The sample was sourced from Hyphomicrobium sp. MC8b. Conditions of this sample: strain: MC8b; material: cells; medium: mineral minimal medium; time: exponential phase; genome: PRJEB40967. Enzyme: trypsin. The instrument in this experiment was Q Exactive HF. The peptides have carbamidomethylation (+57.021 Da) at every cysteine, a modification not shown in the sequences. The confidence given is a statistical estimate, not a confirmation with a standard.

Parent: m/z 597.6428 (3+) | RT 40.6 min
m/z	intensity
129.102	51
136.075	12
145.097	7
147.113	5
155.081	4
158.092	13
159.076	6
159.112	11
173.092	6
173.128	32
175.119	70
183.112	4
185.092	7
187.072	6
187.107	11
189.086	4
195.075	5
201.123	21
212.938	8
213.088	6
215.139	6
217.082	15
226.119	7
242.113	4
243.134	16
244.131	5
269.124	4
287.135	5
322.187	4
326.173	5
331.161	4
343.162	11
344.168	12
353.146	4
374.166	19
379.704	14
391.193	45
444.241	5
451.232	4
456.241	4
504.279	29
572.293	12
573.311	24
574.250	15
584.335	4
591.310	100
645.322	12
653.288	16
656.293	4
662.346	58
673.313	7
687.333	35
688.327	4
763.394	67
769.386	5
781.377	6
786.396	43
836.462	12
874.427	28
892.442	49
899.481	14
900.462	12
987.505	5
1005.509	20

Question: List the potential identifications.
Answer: ISDKQDVLETASISER
Estimated probability: 99%
Other possibilities: none

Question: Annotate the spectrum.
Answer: 145.10 (internal TA-CO); 155.08 (internal TA-H2O); 158.09 (y1-NH3); 159.08 (internal AS); 173.09 (internal TA); 173.13 (a2); 175.12 (y1); 183.11 (b2-H2O); 189.09 (internal SE-CO); 201.12 (b2); 215.14 (internal LE-CO); 217.08 (internal SE); 243.13 (internal LE); 244.13 (y4-NH3(2+)); 287.14 (y2-NH3); 331.16 (internal SDK); 343.16 (internal QDV); 344.17 (b6(2+)); 374.17 (y3-NH3); 391.19 (y3); 444.24 (b4); 504.28 (y4); 591.31 (y5); 645.32 (y6-NH3); 662.35 (y6); 687.33 (b6); 763.39 (y7); 786.40 (b7); 874.43 (y8-H2O); 892.44 (y8); 899.48 (b8); 987.51 (y9-H2O); 1005.51 (y9)

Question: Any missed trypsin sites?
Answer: The enzyme failed to cut after K4, giving a count of 1.

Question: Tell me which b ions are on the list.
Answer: b2, b4, b6, b7 and b8.